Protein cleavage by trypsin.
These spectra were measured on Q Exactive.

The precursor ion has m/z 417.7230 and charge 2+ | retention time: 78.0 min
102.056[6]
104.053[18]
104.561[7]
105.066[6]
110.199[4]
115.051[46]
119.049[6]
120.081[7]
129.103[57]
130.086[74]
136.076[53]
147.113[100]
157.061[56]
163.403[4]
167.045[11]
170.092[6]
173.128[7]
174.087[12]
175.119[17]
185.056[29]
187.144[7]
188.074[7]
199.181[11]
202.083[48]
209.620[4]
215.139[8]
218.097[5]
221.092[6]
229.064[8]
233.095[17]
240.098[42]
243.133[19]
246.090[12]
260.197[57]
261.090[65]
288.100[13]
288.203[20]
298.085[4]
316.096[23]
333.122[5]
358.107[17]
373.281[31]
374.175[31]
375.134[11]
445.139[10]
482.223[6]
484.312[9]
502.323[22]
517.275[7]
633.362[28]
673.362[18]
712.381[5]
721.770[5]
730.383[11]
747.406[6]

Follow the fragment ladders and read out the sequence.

Precursor at m/z 417.7230 and 2+, hence neutral mass 833.431 Da.

y ladder (C-terminus first), start = water + proton (19.018):
y1 147.113: +128.095 = K
y2 260.197: +113.084 = L/I
y3 373.281: +113.084 = L/I
y4 502.323: +129.042 = E
y5 633.362: +131.039 = M
y6 747.406: +114.044 = N
Between the last y ion and the whole peptide (MH+): 87.03 = S

b series, reading in from the N-terminus, initial value a proton (1.007):
b2 202.083: +201.076 = a gap that may be N + S (this step gives no order)
b3 333.122: +131.039 = M

Calculated mass 833.432 Da; matched peptide SNMELLK. These steps cannot tell L from I.

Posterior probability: 0.99
Ions assigned: 147.11 [y(1)], 130.09 [y(1)-17], 261.09 [ME internal], 129.10 [y(1)-18], 260.20 [y(2)], 202.08 [b(2)], 374.18 [MEL internal], 373.28 [y(3)], 185.06 [b(2)-17], 633.36 [y(5)], 316.10 [b(3)-17], 502.32 [y(4)], 243.13 [EL internal], 104.05 [imm(M)], 233.10 [ME-28 internal], 246.09 [NM internal], 174.09 [a(2)], 730.38 [y(6)-17], 375.13 [NME internal], 445.14 [b(4)-17], 484.31 [y(4)-18], 215.14 [EL-28 internal], 102.06 [imm(E)], 747.41 [y(6)], 218.10 [NM-28 internal], 333.12 [b(3)]